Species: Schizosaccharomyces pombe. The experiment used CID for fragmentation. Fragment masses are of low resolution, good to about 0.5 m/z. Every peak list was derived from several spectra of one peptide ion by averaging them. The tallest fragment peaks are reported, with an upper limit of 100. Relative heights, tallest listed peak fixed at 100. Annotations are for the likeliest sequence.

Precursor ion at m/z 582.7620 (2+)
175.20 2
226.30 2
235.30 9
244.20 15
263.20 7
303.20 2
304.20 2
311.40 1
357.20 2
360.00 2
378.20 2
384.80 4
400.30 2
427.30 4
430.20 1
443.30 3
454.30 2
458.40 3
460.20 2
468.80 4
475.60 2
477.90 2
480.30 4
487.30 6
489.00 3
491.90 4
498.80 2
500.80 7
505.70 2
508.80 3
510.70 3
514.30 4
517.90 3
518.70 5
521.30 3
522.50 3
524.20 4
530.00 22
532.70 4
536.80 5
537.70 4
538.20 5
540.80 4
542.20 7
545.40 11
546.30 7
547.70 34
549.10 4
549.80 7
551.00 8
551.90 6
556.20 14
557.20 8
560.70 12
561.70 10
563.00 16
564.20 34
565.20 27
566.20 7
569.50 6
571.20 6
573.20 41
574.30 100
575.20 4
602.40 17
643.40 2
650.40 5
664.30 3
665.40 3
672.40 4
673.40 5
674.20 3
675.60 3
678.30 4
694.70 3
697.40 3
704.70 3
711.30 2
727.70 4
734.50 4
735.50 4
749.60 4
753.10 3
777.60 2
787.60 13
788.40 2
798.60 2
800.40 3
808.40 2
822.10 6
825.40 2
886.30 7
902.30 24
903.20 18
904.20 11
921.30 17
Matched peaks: 244.20 is y2; 430.20 is y4; 487.30 is y5; 602.40 is y6; 673.40 is y7; 787.60 is y8; 902.30 is y9; 263.20 is b2; 378.20 is b3; 563.00 is b5; 678.30 is b6; 921.30 is b9; 545.40 is b5-18; 235.30 is a2 or y5-18(2+); 788.40 is y8 iso1
Shortlist: {"DFDNADGSVPK": "99%"}
Share of listed intensity explained: 20%; Bond coverage: 7 of 10; Protein: Translation initiation factor eIF2 assembly protein (cdc123, Q9P7N5)